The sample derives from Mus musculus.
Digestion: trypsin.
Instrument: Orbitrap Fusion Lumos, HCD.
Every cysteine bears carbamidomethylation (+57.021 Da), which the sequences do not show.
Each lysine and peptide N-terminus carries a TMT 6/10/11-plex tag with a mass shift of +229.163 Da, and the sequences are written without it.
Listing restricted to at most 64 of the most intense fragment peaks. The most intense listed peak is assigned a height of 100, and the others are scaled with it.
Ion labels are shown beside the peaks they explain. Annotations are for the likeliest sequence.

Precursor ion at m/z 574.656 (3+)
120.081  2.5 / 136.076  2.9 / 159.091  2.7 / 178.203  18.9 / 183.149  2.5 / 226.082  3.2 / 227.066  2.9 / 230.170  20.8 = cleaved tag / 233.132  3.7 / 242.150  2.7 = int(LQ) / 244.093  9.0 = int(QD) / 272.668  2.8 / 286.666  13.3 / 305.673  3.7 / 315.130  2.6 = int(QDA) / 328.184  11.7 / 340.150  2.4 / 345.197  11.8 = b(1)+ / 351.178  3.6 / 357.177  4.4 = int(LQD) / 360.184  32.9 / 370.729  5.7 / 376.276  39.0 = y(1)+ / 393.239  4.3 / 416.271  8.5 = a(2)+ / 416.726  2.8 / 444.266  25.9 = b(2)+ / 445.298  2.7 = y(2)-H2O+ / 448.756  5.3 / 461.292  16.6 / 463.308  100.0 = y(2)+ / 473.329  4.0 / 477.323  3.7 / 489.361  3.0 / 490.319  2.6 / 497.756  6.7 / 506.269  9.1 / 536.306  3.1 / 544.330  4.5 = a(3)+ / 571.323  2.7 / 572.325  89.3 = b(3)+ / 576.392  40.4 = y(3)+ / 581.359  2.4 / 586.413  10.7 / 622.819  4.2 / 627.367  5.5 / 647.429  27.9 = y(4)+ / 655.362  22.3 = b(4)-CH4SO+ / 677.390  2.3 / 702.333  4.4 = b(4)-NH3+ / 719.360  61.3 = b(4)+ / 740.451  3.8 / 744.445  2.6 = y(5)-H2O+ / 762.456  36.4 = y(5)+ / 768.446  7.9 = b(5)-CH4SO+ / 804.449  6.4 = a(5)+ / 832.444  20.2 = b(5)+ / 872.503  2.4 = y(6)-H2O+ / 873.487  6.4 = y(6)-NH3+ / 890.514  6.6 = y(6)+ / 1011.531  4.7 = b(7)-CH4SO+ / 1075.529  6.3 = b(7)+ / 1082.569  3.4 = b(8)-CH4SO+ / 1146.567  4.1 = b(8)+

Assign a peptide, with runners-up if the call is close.
DVQM[Oxidation]LQDAISK
Confidence in the match: 0.99

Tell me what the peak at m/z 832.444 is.
The peak at m/z 832.444 belongs to b(5)+, i.e. the first 5 residues (DVQML), charge 1+.

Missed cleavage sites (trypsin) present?
No missed cleavages.

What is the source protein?
Hsp90 co-chaperone Cdc37 (Cdc37, Q61081), residues 314 to 324.

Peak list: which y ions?
y1, y2, y3, y4, y5 and y6.